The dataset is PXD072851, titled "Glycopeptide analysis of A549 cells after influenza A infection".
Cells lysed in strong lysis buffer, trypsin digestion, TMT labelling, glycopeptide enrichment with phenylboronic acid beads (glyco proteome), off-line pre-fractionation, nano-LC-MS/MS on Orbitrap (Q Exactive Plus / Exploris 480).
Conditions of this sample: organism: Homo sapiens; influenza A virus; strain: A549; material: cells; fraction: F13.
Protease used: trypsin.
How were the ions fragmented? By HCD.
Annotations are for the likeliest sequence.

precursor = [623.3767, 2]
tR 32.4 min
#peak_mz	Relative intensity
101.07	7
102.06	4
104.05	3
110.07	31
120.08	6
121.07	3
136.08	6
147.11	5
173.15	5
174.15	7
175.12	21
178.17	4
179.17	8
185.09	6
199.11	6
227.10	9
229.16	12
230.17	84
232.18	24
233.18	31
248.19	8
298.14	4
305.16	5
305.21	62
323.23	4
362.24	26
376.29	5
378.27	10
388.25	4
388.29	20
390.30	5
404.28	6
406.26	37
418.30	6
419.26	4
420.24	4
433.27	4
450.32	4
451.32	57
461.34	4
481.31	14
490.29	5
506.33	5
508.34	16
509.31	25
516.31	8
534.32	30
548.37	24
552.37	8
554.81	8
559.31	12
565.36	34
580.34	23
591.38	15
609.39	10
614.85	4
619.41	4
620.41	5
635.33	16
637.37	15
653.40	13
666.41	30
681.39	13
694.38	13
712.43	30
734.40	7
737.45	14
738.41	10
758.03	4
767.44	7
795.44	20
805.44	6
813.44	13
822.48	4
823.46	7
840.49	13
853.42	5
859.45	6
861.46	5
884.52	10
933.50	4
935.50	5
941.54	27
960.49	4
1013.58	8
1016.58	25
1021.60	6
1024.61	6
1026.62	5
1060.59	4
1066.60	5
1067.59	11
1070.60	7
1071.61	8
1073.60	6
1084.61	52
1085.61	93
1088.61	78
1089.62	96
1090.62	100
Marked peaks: 451.32 y1; 552.37 y2; 609.39 y3; 666.41 y4; 737.45 y5; 884.52 y6; 362.24 b1; 509.31 b2; 580.34 b3; 637.37 b4; 694.38 b5; 795.44 b6; 591.38 y3-H2O; 481.31 a2; 767.44 a6; 120.08 imm. F; 305.21 intact tag
Plausible peptides:
- [TMTpro]-GFAGGTK[TMTpro] | 99%
PTMs: a TMTpro tag on the N-terminus and a TMTpro tag on K7; Formula: C44[13C]14H94N10[15N]4O15; Precursor mass error: +1.1 ppm; Bonds covered: 6 of 6